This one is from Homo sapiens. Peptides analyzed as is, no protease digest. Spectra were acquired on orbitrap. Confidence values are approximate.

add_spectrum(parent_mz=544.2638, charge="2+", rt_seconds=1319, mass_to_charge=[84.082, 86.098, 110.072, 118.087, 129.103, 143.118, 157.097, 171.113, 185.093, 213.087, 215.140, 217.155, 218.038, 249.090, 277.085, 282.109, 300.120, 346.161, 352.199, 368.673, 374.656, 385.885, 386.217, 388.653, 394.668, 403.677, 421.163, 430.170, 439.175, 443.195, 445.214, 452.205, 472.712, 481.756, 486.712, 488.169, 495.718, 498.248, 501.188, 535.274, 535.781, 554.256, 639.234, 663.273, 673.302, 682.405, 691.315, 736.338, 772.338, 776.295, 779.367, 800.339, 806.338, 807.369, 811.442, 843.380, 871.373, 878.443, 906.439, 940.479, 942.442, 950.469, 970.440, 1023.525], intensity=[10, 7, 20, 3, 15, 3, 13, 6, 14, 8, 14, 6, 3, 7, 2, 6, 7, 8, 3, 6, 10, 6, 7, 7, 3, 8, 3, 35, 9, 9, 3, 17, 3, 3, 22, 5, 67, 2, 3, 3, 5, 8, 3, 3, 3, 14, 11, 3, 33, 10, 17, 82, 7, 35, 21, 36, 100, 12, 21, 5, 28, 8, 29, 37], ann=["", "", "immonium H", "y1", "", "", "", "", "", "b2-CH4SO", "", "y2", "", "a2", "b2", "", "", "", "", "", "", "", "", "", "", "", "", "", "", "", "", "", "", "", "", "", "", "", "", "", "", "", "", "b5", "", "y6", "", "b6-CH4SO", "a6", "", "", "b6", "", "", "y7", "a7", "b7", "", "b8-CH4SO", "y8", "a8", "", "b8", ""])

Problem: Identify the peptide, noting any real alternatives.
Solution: {"M(ox)EETRHAVV": 0.99}